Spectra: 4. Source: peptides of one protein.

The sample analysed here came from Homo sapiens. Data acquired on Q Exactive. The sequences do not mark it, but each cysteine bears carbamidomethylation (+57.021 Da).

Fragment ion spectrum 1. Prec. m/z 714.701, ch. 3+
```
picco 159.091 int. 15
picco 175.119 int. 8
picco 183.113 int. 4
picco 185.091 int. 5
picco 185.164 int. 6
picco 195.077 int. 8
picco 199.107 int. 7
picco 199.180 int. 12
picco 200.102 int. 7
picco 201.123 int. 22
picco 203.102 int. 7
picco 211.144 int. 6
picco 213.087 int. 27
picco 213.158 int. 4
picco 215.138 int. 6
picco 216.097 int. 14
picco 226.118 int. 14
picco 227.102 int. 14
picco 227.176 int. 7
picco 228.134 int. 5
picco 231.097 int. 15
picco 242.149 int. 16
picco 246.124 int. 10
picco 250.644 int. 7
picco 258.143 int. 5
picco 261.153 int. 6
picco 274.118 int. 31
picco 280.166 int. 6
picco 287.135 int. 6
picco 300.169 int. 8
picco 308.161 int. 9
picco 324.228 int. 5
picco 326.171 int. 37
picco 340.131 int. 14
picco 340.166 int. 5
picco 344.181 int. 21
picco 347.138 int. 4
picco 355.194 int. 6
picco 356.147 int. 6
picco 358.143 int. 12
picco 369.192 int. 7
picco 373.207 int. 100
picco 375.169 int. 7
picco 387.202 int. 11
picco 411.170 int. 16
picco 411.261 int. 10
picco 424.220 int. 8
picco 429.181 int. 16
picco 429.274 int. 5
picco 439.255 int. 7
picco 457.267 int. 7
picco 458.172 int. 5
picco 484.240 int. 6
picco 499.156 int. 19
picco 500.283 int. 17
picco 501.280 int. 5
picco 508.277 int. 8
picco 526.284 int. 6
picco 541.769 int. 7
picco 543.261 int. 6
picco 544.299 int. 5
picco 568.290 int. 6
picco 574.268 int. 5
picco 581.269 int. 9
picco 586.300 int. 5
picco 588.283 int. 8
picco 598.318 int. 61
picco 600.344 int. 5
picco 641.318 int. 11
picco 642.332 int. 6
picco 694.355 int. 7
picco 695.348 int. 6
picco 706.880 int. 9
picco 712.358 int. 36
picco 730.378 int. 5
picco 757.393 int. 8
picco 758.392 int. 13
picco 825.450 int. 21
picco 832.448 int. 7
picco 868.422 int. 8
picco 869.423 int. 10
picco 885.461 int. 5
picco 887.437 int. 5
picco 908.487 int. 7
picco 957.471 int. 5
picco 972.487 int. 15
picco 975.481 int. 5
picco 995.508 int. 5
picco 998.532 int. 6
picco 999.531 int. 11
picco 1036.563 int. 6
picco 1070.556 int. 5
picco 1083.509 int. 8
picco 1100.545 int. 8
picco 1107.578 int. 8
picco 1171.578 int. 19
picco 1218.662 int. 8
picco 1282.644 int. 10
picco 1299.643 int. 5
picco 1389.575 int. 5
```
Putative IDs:
#1 ETLISWLQAQM[Oxidation]LNPQPEK, probability 99%
Labelled peaks: 159.091 (imm(W)), 183.113 (internal IS-H2O), 199.107 (internal PE-CO), 199.180 (internal LI-CO), 200.102 (internal QA), 201.123 (internal IS), 203.102 (a2), 213.087 (b2-H2O), 215.138 (internal TL), 226.118 (internal PQ), 227.102 (internal PE), 227.176 (internal LI), 228.134 (internal LN), 231.097 (b2), 242.149 (internal LQ), 246.124 (internal SW-CO), 258.143 (y2-H2O), 274.118 (internal SW), 300.169 (internal WL), 326.171 (b3-H2O), 340.166 (internal NPQ), 344.181 (b3), 347.138 (internal AQM[Oxidation]), 355.194 (y3-H2O), 369.192 (internal ISW-H2O), 373.207 (y3), 375.169 (internal M[Oxidation]LN), 387.202 (internal ISW), 429.274 (a4), 439.255 (b4-H2O), 457.267 (b4), 484.240 (y4-NH3), 500.283 (internal LISW), 501.280 (internal LISW M+1), 526.284 (b5-H2O), 541.769 (y9-H2O++), 544.299 (b5), 586.300 (y10++), 598.318 (y5), 641.318 (y11-H2O++), 694.355 (y6-H2O), 695.348 (y6-NH3), 712.358 (y6), 730.378 (b6), 825.450 (y7), 908.487 (y8-CH4SO), 972.487 (y8), 998.532 (y17-NH3++), 1083.509 (y9-NH3), 1100.545 (y9), 1107.578 (y10-CH4SO), 1171.578 (y10), 1299.643 (y11)

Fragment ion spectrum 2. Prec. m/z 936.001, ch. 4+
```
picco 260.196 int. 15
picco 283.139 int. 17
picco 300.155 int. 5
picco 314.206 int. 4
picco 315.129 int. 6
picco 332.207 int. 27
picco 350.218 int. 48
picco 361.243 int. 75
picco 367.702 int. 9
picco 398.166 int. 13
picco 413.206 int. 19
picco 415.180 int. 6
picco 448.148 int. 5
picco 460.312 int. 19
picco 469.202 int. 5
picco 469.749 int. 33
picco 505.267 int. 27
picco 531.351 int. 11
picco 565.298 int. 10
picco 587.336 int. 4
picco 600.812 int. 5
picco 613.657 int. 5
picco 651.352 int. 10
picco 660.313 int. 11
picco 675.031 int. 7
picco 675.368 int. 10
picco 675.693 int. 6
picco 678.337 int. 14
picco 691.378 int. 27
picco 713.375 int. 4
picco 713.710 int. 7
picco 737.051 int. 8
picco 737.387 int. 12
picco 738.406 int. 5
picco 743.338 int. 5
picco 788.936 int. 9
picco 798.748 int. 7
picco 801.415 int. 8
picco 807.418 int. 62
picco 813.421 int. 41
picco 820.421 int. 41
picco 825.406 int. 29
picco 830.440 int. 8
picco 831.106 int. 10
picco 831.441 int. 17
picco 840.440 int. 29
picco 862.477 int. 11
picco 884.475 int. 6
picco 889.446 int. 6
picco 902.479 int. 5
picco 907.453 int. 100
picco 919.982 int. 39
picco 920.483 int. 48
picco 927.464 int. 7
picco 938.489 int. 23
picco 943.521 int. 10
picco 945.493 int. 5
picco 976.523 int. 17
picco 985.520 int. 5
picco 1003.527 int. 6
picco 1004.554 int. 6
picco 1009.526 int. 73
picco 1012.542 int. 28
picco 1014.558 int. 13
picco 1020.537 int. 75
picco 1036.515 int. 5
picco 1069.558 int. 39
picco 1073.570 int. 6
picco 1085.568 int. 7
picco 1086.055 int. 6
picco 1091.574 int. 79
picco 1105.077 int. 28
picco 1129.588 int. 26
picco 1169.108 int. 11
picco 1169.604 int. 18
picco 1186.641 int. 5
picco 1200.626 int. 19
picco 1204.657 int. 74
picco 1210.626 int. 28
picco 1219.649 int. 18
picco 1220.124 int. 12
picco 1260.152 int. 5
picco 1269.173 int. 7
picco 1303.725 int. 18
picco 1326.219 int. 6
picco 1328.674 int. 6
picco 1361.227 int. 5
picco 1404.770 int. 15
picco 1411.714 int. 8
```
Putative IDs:
#1 HIVPACFLAPLKQTFDLADAQTVLALSECAVTLK, probability 99%
Labelled peaks: 260.196 (y2), 300.155 (internal DLA), 314.206 (internal TVL), 315.129 (internal DAQ), 332.207 (b3-H2O), 350.218 (b3), 361.243 (y3), 413.206 (b7++), 415.180 (internal DLAD), 448.148 (internal SECA), 460.312 (y4), 469.749 (b8++), 505.267 (b9++), 531.351 (y5), 613.657 (b16+++), 651.352 (b17+++), 660.313 (internal PACFLA), 675.031 (b18+++), 675.368 (b18+++ M+1), 675.693 (b18+++ M+2), 678.337 (b6), 691.378 (y6), 713.375 (b19+++), 713.710 (b19+++ M+1), 737.051 (b20+++), 737.387 (b20+++ M+1), 738.406 (b13++), 788.936 (b14++), 813.421 (b22+++), 820.421 (y7), 825.406 (b7), 862.477 (b15++), 889.446 (y8-H2O), 907.453 (y8), 919.982 (b16++), 920.483 (b8-H2O), 938.489 (b8), 976.523 (b17++), 1009.526 (b9), 1020.537 (y9), 1069.558 (b19++), 1073.570 (y10-H2O), 1091.574 (y10), 1105.077 (b20++), 1169.108 (b21++), 1169.604 (b21++ M+1), 1186.641 (y11-H2O), 1204.657 (y11), 1210.626 (b22-H2O++), 1260.152 (b23-H2O++), 1303.725 (y12), 1361.227 (b25++), 1404.770 (y13)

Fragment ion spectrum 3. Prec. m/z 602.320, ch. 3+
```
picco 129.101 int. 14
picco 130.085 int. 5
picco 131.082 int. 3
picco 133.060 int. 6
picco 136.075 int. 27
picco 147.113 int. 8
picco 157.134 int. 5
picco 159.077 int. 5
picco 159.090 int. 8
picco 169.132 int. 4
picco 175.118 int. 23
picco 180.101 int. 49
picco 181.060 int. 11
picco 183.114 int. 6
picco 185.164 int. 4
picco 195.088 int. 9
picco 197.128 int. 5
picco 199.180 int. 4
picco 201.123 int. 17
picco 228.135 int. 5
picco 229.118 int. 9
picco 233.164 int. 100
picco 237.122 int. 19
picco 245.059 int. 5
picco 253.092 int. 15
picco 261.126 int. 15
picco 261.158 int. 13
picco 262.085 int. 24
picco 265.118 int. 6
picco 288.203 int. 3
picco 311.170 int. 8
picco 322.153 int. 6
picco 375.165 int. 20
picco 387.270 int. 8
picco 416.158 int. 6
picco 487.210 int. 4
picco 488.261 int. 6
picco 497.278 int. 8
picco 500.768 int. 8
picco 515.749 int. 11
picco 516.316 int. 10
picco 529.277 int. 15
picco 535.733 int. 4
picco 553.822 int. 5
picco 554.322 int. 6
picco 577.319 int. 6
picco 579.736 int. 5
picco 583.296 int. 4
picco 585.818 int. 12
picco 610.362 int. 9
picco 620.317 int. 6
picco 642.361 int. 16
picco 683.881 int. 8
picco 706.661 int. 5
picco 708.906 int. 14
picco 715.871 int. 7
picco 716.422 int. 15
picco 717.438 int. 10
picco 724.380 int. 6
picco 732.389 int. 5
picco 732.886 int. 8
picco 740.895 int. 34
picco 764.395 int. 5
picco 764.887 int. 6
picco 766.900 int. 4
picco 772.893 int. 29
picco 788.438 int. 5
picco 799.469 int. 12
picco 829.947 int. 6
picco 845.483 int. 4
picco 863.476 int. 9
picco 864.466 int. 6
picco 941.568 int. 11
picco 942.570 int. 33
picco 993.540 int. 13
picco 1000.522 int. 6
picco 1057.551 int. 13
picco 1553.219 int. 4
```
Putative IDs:
#1 FINM[Oxidation]LLGHM[Oxidation]SIEVLR, probability 99%
Labelled peaks: 175.118 (y1), 233.164 (a2), 261.158 (b2), 288.203 (y2), 375.165 (internal INM[Oxidation]), 387.270 (y3), 488.261 (internal INM[Oxidation]L), 497.278 (y9-CH4SO++), 500.768 (y8++), 516.316 (y4), 529.277 (y9++), 553.822 (y10-CH4SO++), 554.322 (y10-CH4SO++ M+1), 577.319 (y10-NH3++), 585.818 (y10++), 610.362 (y11-CH4SO++), 642.361 (y11++), 683.881 (y12-CH4SO++), 715.871 (y12++), 716.422 (y6), 740.895 (y13-CH4SO++), 764.395 (y13-NH3++), 764.887 (y13-NH3++ M+1), 772.893 (y13++), 799.469 (y7-CH4SO), 863.476 (y7), 864.466 (y7 M+1), 993.540 (y9-CH4SO), 1000.522 (y8), 1057.551 (y9)

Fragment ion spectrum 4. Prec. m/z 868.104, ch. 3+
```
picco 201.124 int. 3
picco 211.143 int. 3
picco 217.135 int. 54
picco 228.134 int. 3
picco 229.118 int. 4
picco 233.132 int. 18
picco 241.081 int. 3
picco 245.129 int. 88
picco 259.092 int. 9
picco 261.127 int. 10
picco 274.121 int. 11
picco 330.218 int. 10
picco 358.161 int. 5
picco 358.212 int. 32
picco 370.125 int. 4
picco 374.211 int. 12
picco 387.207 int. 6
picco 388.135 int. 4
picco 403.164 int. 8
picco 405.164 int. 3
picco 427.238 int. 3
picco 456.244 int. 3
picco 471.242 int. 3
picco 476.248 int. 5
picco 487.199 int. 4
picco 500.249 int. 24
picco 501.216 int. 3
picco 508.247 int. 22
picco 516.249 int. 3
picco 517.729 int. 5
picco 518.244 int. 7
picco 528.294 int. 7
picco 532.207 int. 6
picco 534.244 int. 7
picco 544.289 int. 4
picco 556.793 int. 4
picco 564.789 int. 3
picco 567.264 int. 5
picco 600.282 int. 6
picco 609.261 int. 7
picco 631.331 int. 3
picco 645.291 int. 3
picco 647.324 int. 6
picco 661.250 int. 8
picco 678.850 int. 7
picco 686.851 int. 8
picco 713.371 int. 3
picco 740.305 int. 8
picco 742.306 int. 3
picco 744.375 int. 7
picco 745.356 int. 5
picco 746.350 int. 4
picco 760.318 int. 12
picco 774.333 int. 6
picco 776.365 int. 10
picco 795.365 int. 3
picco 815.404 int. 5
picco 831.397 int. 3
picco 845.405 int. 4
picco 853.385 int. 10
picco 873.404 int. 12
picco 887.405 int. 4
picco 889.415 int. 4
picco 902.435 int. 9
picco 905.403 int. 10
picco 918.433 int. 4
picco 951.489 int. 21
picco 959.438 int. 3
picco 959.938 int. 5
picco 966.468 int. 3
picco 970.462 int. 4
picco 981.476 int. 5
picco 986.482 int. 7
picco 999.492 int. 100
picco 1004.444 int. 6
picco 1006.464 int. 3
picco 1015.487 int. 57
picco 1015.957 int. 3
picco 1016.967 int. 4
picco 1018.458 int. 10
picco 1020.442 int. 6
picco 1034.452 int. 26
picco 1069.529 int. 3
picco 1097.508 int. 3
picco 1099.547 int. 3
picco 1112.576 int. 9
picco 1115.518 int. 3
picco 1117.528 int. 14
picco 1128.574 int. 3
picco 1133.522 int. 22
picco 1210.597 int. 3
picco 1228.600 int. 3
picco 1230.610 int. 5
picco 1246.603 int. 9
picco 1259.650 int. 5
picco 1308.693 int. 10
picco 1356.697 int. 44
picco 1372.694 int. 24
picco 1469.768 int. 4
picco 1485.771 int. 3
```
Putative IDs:
#1 M[Oxidation]IICLEEEVLPFIPSASEHMLK, probability 99%
Labelled peaks: 233.132 (a2), 261.127 (b2), 358.161 (internal EEV), 358.212 (internal LPF), 370.125 (internal EEE-H2O), 374.211 (b3), 387.207 (internal IIC), 388.135 (internal EEE), 403.164 (internal CLE), 471.242 (internal EEVL), 487.199 (internal EEEV), 500.249 (y9++), 501.216 (internal LEEE), 516.249 (internal ICLE), 528.294 (y4), 532.207 (internal CLEE), 534.244 (b4), 556.793 (y10++), 609.261 (internal PSASEH), 647.324 (b5), 678.850 (y12++), 744.375 (y6), 776.365 (b6), 815.404 (y7), 887.405 (b7-H2O), 902.435 (y8), 905.403 (b7), 970.462 (b8-CH4SO), 981.476 (y9-H2O), 999.492 (y9), 1006.464 (a8), 1034.452 (b8), 1069.529 (b9-CH4SO), 1112.576 (y10), 1115.518 (b9-H2O), 1133.522 (b9), 1228.600 (b21++), 1246.603 (b10), 1259.650 (y11), 1356.697 (y12), 1469.768 (y13)

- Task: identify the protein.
  Exportin-T (XPOT, O43592).

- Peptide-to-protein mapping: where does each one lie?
  ETLISWLQAQMLNPQPEK (81-98), FINMLLGHMSIEVLR (226-240), MIICLEEEVLPFIPSASEHMLK (711-732), HIVPACFLAPLKQTFDLADAQTVLALSECAVTLK (872-905).

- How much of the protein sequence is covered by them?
  The coverage comes to 89 of 962 residues, or 9%.